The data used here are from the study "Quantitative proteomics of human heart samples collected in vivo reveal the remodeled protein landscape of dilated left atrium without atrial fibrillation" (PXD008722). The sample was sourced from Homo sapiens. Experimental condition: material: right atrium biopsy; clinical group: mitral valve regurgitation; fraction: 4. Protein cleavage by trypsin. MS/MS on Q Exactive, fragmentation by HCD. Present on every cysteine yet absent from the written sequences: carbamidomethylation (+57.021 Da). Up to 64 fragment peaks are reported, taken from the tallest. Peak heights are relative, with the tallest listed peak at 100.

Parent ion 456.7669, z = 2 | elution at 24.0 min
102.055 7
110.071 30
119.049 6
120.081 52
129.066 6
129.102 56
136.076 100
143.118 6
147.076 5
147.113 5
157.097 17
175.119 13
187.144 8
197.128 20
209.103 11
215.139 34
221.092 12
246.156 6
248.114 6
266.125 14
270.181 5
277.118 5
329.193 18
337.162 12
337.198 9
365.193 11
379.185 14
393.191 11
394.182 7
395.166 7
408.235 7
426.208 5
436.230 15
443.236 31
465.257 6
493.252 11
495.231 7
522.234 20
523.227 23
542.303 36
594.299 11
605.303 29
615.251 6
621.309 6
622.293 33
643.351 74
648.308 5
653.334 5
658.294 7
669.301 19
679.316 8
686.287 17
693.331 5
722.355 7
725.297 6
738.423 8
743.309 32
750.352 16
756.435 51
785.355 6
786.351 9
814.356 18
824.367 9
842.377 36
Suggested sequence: GVLTVNGPR
Chance of being right: 99%
Competing matches: none close
PTMs: none
Theoretical neutral mass: 911.5189 Da
Precursor error: +0.4 ppm
Matched intensity: 28%
Backbone bonds with an ion: 6 of 8
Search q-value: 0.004
Precursor neutral mass: 911.519 Da
Specificity: one end was not made by the enzyme
Ions assigned: 129.102 -> a2, 157.097 -> b2, 175.119 -> y1, 270.181 -> b3, 329.193 -> y3, 426.208 -> y4-NH3, 443.236 -> y4, 542.303 -> y5, 643.351 -> y6, 756.435 -> y7